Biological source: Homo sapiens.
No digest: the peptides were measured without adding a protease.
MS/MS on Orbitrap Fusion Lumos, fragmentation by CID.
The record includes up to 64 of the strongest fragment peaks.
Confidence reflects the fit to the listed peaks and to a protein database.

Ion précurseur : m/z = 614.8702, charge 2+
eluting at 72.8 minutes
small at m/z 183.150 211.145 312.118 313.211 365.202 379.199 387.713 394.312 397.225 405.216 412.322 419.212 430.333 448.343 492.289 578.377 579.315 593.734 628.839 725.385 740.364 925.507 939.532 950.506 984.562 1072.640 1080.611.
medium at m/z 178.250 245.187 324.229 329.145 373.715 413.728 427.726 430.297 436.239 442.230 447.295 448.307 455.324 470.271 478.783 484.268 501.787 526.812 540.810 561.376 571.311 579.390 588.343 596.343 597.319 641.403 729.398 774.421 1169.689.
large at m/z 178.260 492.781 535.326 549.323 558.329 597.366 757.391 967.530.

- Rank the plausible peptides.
  RRFQWPLLL
Certainty: secure, 99%
Also possible: none in contention

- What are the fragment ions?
  b5-NH3: 757.391
b8^2+: 549.323
b7^2+: 492.781
b7-NH3: 967.530
b7-NH3^2+: 484.268
b4-NH3: 571.311
b6-NH3^2+: 427.726
b8-NH3^2+: 540.810
y4: 455.324
y5: 641.403
b6^2+: 436.239
b5: 774.421
internal PLL: 324.229
b4: 588.343
y2: 245.187
b2: 313.211
b5^2+: 387.713
b5-NH3^2+: 379.199
b8-NH3: 1080.611
b7: 984.562
internal WPL: 397.225
y8: 1072.640

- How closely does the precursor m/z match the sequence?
  Since the calculated m/z is 614.8693, the error works out to +1.5 ppm.

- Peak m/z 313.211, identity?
  You are looking at b2 at m/z 313.211, which corresponds to the first 2 residues (RR), charge 1+.

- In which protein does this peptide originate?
  Cell adhesion molecule 4 (CADM4, Q8NFZ8), residues 5 to 13.

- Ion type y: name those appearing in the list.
  y2, y4, y5 and y8.